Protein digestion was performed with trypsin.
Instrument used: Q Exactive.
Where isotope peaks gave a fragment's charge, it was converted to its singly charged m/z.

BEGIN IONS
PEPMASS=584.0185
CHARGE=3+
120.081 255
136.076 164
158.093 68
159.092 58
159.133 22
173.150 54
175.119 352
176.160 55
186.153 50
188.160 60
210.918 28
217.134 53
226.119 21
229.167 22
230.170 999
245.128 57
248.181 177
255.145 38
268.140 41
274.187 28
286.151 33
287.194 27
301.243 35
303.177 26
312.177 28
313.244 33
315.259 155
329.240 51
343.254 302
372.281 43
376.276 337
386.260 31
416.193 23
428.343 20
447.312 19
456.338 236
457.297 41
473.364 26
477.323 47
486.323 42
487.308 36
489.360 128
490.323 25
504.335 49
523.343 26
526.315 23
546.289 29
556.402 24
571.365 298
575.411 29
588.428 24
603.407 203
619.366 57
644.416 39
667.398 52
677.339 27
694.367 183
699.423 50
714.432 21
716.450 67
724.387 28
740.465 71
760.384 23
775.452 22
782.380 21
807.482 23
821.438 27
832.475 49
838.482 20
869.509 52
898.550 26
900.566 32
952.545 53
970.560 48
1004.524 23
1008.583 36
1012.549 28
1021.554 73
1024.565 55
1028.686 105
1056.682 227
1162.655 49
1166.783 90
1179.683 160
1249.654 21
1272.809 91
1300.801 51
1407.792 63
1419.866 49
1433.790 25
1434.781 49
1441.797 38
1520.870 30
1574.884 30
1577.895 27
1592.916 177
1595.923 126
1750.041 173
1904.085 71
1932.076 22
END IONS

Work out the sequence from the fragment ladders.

Precursor m/z 584.0185 at 3+ works out to 1749.034 Da neutral mass.

Start at 19.018 (water plus a proton) and follow the y series from the C-terminus:
y1 376.276: +357.258 = K(+229.16)
y2 504.335: +128.059 = Q
y3 667.398: +163.063 = Y
y? 1407.792: +740.394 = residues not identified by this step
From the last y ion up to MH+: 342.25 = L/I with the terminal +229.16

b ions, from the N-terminus, starting at a proton (1.007):
b1 343.254: +342.247 = L/I with the terminal +229.16
b2 456.338: +113.084 = L/I
b3 603.407: +147.069 = F
b4 740.465: +137.058 = H
b5 869.509: +129.044 = E
b6 970.560: +101.051 = T

From b 970.560, y 667.398 and the neutral mass: 113.09 = L/I

The peptide in the match is (+229.16)-ILFHETLYQK(+229.16), at 1749.023 Da by calculation. The masses do not tell L from I, so that choice is not read from the ladders.

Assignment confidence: strong
Fragment matches: 120.081 Imm-F | 136.076 Imm-Y | 230.170 cleaved tag | 315.259 a1+ | 343.254 b1+ | 376.276 y1+ | 428.343 a2+ | 456.338 b2+ | 486.323 y2-H2O+ | 487.308 y2-NH3+ | 504.335 y2+ | 575.411 a3+ | 603.407 b3+ | 667.398 y3+ | 740.465 b4+ | 869.509 b5+ | 952.545 b6-H2O+ | 970.560 b6+ | 1407.792 y9+ | 1750.041 precursor+